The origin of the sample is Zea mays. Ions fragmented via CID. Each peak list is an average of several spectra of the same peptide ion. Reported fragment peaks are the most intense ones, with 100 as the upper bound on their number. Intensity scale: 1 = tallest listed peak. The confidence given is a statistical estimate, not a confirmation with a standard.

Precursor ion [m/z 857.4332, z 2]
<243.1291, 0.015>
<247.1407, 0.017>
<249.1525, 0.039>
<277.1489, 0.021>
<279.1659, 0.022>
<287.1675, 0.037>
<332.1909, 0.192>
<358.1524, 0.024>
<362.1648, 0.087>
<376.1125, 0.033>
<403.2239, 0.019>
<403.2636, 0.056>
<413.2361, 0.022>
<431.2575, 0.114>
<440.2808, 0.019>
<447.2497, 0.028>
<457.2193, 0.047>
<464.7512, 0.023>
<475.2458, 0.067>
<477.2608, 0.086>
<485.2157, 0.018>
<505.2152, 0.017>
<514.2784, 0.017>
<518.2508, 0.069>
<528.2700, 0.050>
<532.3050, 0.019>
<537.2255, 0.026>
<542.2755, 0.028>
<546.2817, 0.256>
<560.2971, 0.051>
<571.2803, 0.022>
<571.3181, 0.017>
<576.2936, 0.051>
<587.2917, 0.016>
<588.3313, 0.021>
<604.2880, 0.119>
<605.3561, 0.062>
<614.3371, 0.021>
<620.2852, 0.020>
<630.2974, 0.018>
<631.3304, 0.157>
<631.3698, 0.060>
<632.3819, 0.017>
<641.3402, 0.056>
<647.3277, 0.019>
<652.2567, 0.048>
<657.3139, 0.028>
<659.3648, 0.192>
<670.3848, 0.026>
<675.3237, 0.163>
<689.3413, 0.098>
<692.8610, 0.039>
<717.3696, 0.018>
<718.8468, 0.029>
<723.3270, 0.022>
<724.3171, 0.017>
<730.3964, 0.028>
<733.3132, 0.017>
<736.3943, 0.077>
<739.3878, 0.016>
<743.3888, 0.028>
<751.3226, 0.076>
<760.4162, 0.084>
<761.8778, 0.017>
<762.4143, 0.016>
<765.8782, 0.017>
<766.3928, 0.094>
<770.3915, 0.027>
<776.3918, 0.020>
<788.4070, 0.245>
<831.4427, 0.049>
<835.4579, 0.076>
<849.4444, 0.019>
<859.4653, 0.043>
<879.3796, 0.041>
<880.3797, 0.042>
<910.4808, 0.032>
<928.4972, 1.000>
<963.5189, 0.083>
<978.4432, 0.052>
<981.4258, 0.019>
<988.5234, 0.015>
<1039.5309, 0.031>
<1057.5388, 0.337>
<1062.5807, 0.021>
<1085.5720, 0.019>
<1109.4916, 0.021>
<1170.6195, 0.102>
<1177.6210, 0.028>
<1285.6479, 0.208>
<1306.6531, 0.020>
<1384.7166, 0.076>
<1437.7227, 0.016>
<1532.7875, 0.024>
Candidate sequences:
1) YLMEDVQVMKPTIF - secure, 99%
Modifications: none | Matched intensity: 16% | Bond coverage: 10 of 13 | Residues the ladder does not order: Y1-L2, P11-T12, I13-F14
Interpreted peaks:
* 477.2608 = y4
* 963.5189 = y8
* 736.3943 = y6
* 835.4579 = y7
* 751.3226 = b6
* 605.3561 = y5
* 978.4432 = b8
* 652.2567 = b5
* 880.3797 = b7 isotope
* 879.3796 = b7
* 249.1525 = a2
* 1177.6210 = y10
* 537.2255 = b4
* 1532.7875 = y13-H2O
* 279.1659 = y2
* 723.3270 = a6
* 1062.5807 = y9
* 277.1489 = b2
* 1109.4916 = b9
* 588.3313 = y5-NH3
* 1306.6531 = y11
* 733.3132 = b6-H2O
* 765.8782 = b13-H2O 2+